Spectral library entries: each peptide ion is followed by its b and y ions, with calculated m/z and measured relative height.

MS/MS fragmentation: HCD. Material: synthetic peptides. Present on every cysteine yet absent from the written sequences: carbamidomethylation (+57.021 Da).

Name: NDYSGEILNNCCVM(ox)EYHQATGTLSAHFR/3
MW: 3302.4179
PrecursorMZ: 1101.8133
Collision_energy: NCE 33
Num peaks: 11
175.119 100 y1
230.077 98 b2
393.140 85 b3
459.246 26 y3
480.173 17 b4
617.315 38 y5
663.339 22 y12^2
989.516 47 y9
1060.553 84 y10
1188.612 66 y11
1325.671 51 y12

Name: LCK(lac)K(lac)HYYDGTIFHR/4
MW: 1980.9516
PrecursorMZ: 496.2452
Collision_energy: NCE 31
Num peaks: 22
156.593 14 y2^2
175.119 43 y1
230.127 22 y3^2
286.669 10 y4^2
312.178 37 y2
337.193 9 y5^2
365.703 6 y6^2
418.194 1 b8^3
436.876 1 y10^3
437.201 5 b9^3
459.246 100 y3
503.581 3 y11^3
572.330 27 y4
654.810 3 y10^2
673.378 6 y5
674.354 3 b4
730.399 11 y6
754.868 3 y11^2
845.426 18 y7
854.926 3 y12^2
1008.490 8 y8
1171.553 3 y9

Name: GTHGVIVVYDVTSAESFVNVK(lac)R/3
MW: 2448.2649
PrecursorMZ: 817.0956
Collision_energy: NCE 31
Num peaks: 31
175.119 65 y1
296.135 6 b3
332.692 5 b7^2
353.157 17 b4
375.235 51 y2
382.227 27 b8^2
452.225 29 b5
474.303 17 y3
521.272 48 b10^2
561.301 9 y9^2
565.309 34 b6
570.806 23 b11^2
588.346 47 y4
621.330 7 b12^2
664.378 66 b7
687.415 100 y5
762.389 1 y13^2
763.446 80 b8
764.886 12 b15^2
834.483 40 y6
893.455 13 y15^2
921.515 93 y7
926.509 36 b9
1041.536 53 b10
1050.558 60 y8
1121.595 30 y9
1140.605 12 b11
1208.627 37 y10
1241.652 12 b12
1309.675 26 y11
1328.684 8 b13

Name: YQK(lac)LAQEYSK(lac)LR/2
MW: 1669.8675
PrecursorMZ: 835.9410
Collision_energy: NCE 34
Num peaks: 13
175.119 45 y1
288.203 14 y2
292.129 27 b2
488.319 9 y3
492.245 62 b3
575.351 12 y4
738.414 26 y5
867.457 25 y6
933.468 7 b7
995.516 43 y7
1066.553 100 y8
1179.637 56 y9
1379.753 47 y10

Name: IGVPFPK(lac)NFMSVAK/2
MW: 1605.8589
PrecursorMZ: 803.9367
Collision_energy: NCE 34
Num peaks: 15
147.113 56 y1
171.113 39 b2
218.150 26 y2
270.181 22 b3
317.218 10 y3
404.250 23 y4
514.302 5 b5
547.289 71 y9^2
620.823 10 y10^2
669.350 7 y11^2
796.402 15 y7
996.518 14 y8
1093.571 100 y9
1240.639 6 y10
1337.692 23 y11

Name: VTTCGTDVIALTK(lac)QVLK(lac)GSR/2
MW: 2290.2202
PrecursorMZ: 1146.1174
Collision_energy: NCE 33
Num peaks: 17
175.119 21 y1
201.123 9 b2
302.171 5 b3
319.172 24 y3
519.289 23 y4
632.373 17 y5
731.441 17 y6
859.500 22 y7
1059.616 27 y8
1160.663 64 y9
1273.747 46 y10
1344.785 100 y11
1457.869 64 y12
1556.937 16 y13
1671.964 13 y14
1773.012 7 y15
1830.033 10 y16

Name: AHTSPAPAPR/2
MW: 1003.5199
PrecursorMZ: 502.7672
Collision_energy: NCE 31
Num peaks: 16
175.119 38 y1
209.103 100 b2
256.153 2 y5^2
272.172 11 y2
304.679 2 y6^2
310.151 21 b3
343.209 1 y3
397.183 5 b4
398.719 1 y8^2
440.262 7 y4
467.249 14 y9^2
511.299 4 y5
565.273 1 b6
608.352 41 y6
695.383 38 y7
796.431 59 y8

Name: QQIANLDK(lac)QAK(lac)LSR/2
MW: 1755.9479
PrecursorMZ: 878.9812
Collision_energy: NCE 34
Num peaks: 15
175.119 51 y1
257.124 45 b2
262.151 22 y2
370.208 15 b3
375.235 32 y3
441.246 5 b4
575.351 27 y4
646.388 32 y5
774.447 27 y6
974.563 69 y7
1089.590 82 y8
1202.674 45 y9
1316.717 73 y10
1387.754 100 y11
1500.838 55 y12

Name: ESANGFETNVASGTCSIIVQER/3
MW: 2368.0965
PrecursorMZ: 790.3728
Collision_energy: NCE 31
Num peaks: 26
175.119 66 y1
217.082 10 b2
304.162 17 y2
402.162 11 b4
432.220 29 y3
502.763 4 y8^2
531.289 83 y4
606.252 16 b6
644.373 100 y5
660.832 1 y12^2
735.294 7 b7
757.457 20 y6
767.388 6 y14^2
836.342 1 b8
844.489 35 y7
950.385 17 b9
984.478 1 y18^2
1004.519 31 y8
1049.453 6 b10
1105.567 12 y9
1120.491 6 b11
1162.589 22 y10
1207.523 2 b12
1249.620 32 y11
1320.658 7 y12
1419.726 1 y13

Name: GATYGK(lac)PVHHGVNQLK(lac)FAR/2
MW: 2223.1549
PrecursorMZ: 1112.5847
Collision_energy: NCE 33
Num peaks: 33
175.119 20 y1
230.114 11 b3
246.156 6 y2
393.177 5 b4
393.224 7 y3
450.198 4 b5
593.341 9 y4
621.341 18 y10^2
650.314 9 b6
689.871 21 y11^2
706.425 7 y5
747.367 3 b7
759.876 3 b14^2
787.931 53 y13^2
834.483 9 y6
846.436 4 b8
887.989 9 y14^2
916.500 8 y15^2
948.526 20 y7
983.495 21 b9
998.032 5 y16^2
1047.595 11 y8
1048.555 6 y17^2
1104.616 100 y9
1120.553 12 b10
1241.675 95 y10
1276.643 4 b12
1378.734 48 y11
1390.686 4 b13
1477.802 9 y12
1574.855 69 y13
1831.945 7 b16
1831.993 7 y15

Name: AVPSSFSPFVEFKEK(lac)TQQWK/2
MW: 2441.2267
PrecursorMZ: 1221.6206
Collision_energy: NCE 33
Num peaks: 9
147.113 16 y1
171.113 9 b2
442.230 24 b5
1019.516 100 y7
1019.520 100 b10
1294.679 8 y9
1423.722 11 y10
1423.726 11 b13
1522.790 12 y11